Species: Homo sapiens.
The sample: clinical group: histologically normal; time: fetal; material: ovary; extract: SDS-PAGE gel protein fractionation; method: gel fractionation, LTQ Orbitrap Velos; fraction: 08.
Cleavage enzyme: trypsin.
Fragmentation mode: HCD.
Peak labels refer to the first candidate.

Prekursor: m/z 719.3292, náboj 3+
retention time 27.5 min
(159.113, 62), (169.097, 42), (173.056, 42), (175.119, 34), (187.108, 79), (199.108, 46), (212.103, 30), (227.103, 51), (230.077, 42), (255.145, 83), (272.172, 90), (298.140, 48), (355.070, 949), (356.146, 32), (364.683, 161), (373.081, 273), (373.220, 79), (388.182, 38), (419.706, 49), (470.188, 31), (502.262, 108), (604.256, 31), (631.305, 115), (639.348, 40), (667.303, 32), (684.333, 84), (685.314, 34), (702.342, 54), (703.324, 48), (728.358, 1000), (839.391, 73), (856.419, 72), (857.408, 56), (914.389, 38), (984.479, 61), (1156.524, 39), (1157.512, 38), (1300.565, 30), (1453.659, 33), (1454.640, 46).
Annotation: 175.119 y1, 272.172 y2, 373.220 y3, 502.262 y4, 631.305 y5, 728.358 y6, 364.683 y6^2, 856.419 y7, 984.479 y9, 1156.524 y11, 1453.659 y14, 187.108 b2, 703.324 b7, 1300.565 b14, 255.145 y2-NH3, 839.391 y7-NH3, 419.706 y7-H2O^2, 169.097 b2-H2O, 298.140 b3-H2O, 356.146 b4-NH3, 685.314 b7-H2O, 159.113 a2, 173.056 GD internal, 199.108 TP internal, 227.103 PE internal, 230.077 GDG internal, 388.182 GSKD internal, 470.188 PAEGD internal
Candidates, best first:
#1 VSQ[Deamidated]GSKDPAEGDGAQPEETPR	98%
Calculated monoisotopic mass: 2154.9665 Da; Cleavages seen: 11 of 20; Source protein: Neutral alpha-glucosidase AB (GANAB, Q14697); Location: 186-206; Taxon: Homo sapiens; Precursor neutral mass: 2154.966 Da; Stretches of unproven order: V1-S2, Q3-D7, P8-E10, G11-D12, G13-A14